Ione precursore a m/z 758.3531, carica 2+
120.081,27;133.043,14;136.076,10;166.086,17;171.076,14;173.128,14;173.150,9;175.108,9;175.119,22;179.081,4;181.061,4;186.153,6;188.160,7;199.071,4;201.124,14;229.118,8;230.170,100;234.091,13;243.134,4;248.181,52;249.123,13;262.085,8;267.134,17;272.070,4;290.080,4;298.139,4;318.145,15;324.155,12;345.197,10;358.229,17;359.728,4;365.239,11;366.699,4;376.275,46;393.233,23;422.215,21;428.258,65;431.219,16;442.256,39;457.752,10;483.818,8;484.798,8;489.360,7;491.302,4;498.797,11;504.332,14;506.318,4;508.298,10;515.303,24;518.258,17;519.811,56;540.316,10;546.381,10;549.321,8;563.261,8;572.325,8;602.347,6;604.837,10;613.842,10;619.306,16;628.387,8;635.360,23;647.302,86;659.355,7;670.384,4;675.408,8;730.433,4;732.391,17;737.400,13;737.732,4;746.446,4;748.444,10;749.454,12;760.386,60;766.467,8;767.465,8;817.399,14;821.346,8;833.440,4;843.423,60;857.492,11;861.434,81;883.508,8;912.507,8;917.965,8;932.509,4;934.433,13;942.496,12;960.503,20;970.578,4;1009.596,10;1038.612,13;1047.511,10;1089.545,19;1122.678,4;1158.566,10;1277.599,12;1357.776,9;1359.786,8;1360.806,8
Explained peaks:
F immonium	120.08
C(cam) immonium	133.04
y1	166.09
intact tag	230.17
y2-H2O	249.12
y2	267.13
b1	358.23
b2	518.26
a3	619.31
b3	647.30
a4	732.39
b4	760.39
a5	833.44
b5-H2O	843.42
b5	861.43
a6	932.51
b6-H2O	942.50
b6	960.50
b7	1089.55
Likeliest peptide: [TMT6plex]-QC[Carbamidomethyl]EITVEC[Carbamidomethyl]TF [near certain, 99%]
Calculated mass: 1514.6948 Da | Precursor error: -2.1 ppm | Backbone bonds with an ion: 9 of 9 | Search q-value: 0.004 | Species: Homo sapiens | Measured neutral mass: 1514.692 Da | Cleavage: one end was not made by the enzyme

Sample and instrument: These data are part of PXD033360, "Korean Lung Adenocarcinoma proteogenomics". The sample under study is from Homo sapiens. Conditions of this sample: material: lung tissue; clinical group: never-smoker lung adenocarcinoma without EGFR or ALK alteration; extract: tryptic peptides, high-pH reversed-phase fraction, global proteome; fraction: 10. Proteolytic enzyme: trypsin. The peptide ions were fragmented by HCD; the mass spectrometer was Q Exactive.